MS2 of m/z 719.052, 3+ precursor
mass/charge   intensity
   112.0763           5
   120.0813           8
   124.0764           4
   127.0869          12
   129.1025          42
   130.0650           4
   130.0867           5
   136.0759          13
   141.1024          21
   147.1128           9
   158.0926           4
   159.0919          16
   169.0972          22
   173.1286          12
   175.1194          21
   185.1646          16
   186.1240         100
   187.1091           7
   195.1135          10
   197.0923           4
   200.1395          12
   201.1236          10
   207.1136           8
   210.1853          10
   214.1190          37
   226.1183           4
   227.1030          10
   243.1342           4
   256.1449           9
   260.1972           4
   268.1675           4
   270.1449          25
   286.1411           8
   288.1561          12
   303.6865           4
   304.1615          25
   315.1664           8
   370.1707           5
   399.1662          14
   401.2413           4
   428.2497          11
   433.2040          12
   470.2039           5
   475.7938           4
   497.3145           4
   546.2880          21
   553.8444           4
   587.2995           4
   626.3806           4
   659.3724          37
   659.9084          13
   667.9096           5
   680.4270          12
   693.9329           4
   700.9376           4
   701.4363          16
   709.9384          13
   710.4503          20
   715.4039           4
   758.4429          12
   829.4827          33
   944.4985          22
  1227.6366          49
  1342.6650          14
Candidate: NVSSLLAKDPWDAVLLEER - 0.99
Modified residues: none
Calculated mass: 2154.1321 Da
Stretches of unproven order: N1-V2, S3-K8, P10-W11
Interpreted peaks: y1-NH3 (158.0926), W immonium (159.0919), internal VS-H2O (169.0972), internal SL-CO (173.1286), y1 (175.1194), a2 (186.1240), internal VS (187.1091), b2-NH3 (197.0923), internal AK (200.1395), internal SL (201.1236), b2 (214.1190), internal LE (243.1342), internal SSL-H2O (270.1449), internal DAV (286.1411), internal SSL (288.1561), y2 (304.1615), internal AKD (315.1664), b4-H2O (370.1707), internal DPW (399.1662), internal SSLL (401.2413), internal LAKD (428.2497), y3 (433.2040), internal PWDA (470.2039), y4 (546.2880), y5 (659.3724), y6 (758.4429), y7 (829.4827), y8 (944.4985), y10 (1227.6366), y11 (1342.6650)

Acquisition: The sample was sourced from Homo sapiens. Recorded for this sample: strain: primary human umbilical vein endothelial cells (HUVEC); material: cells; extract: nuclear protein fraction; treatment: untreated control; method: Q Exactive, data-dependent label-free. The sample was digested using trypsin. Fragmented using HCD.